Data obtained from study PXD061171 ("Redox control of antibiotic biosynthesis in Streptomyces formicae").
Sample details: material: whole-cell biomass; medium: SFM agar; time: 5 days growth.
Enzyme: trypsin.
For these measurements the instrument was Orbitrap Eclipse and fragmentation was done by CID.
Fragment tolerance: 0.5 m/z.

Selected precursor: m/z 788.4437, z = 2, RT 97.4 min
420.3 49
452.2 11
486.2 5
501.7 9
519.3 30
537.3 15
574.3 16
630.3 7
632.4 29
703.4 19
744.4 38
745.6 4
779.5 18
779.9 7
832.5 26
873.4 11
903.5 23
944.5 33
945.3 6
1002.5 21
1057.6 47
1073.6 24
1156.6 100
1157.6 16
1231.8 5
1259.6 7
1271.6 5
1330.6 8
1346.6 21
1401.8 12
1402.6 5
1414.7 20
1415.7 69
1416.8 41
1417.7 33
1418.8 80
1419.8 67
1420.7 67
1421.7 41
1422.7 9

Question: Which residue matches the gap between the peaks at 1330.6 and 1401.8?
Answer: Observed difference: 71.2. Matching residue: alanine (A). Residue mass: 71.0.

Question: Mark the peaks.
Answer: y5 574.3, y7 744.4, y8 873.4, y9 944.5, y10 1057.6, y11 1156.6, b1 420.3, b2 519.3, b3 632.4, b4 703.4, b5 832.5, b6 903.5, b7 1002.5, b8 1073.6, b9 1259.6, b10 1330.6, b11 1401.8, y4-NH3 486.2, a9 1231.8, p-H2O++ 779.5, y7 iso1 745.6, y9 iso1 945.3, y11 iso1 1157.6, b11 iso1 1402.6

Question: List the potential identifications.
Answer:
* (tmtpro)-DVLAEAVAWAAR | firm, 99%

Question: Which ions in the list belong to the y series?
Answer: y5, y7, y8, y9, y10 and y11.